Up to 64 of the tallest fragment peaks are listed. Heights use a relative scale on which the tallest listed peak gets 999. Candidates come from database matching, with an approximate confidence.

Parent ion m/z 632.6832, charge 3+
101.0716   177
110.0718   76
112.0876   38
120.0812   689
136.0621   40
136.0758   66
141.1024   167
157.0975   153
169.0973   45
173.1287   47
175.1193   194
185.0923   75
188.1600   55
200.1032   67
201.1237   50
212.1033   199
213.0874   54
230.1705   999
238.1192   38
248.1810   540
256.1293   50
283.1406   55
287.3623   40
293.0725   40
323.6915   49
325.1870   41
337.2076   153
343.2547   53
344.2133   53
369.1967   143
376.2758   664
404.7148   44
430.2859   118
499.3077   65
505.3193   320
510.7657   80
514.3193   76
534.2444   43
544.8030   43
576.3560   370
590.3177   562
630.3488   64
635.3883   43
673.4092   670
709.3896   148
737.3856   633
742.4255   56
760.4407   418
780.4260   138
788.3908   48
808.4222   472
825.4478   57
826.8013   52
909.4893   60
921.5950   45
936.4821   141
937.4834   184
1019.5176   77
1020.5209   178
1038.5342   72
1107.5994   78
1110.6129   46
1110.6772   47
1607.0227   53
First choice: [+229.1629]-LSC[+57.0215]FAQTVSPAEK[+229.1629] (very high, 99%)
Calculated mass: 1895.0228 Da | Bonds covered: 11 of 12 | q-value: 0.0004 | Protein match: Fascin (FSCN1, Q16658)
Explained peaks: 101.0716 -> imm. Q, 120.0812 -> imm. F, 141.1024 -> int(PA-CO), 157.0975 -> int(SP-CO), 169.0973 -> int(PA), 173.1287 -> int(TV-CO), 185.0923 -> int(SP), 200.1032 -> int(AQ), 201.1237 -> int(TV), 230.1705 -> cleaved tag, 238.1192 -> int(SPA-H2O), 256.1293 -> int(SPA), 337.2076 -> y4 2+, 343.2547 -> b1, 376.2758 -> y1, 430.2859 -> b2, 505.3193 -> y2, 576.3560 -> y3, 590.3177 -> b3, 673.4092 -> y4, 709.3896 -> a4, 737.3856 -> b4, 742.4255 -> y5-H2O, 760.4407 -> y5, 780.4260 -> a5, 808.4222 -> b5, 936.4821 -> b6, 1019.5176 -> b7-H2O

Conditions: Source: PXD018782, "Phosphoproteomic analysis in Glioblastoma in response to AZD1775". Species of origin: Homo sapiens. Cleaved with trypsin. Fragmentation by HCD.